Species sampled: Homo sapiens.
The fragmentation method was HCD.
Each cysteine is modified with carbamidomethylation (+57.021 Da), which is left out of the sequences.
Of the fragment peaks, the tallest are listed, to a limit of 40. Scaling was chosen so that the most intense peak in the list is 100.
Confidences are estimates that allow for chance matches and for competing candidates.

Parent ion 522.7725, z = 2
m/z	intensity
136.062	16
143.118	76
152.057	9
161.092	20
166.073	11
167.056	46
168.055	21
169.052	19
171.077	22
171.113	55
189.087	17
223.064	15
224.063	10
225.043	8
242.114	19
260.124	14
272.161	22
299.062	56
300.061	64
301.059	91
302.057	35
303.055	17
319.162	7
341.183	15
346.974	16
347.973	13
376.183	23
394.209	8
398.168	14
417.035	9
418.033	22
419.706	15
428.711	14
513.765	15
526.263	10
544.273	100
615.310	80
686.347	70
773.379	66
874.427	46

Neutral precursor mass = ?
By the relation M = (m/z − 1.00728) × 2, M is 1043.530 Da.

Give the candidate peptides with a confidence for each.
GLTSAAPAGGDK
Conf.: 0.99

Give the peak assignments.
y3 319.162, y4 376.183, y6 544.273, y7 615.310, y8 686.347, y9 773.379, y10 874.427, b2 171.113, b3 272.161, y6-H2O 526.263, y10-H2O^2 428.711, b4-H2O 341.183, a2 143.118, precursor-H2O^2 513.765, int. TS-CO 161.092, int. TS-H2O 171.077, int. TS 189.087, int. TSA-H2O 242.114, int. TSA 260.124, int. PAGGD 398.168

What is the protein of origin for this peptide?
Y-box-binding protein 1 (YBX1, P67809), residues 41 to 52.

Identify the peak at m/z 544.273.
The peak at m/z 544.273 is assigned to y6, which represents the last 6 residues (PAGGDK), charge 1+.

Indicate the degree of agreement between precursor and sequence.
theoretical_mz=522.7696; error=+5.5 ppm.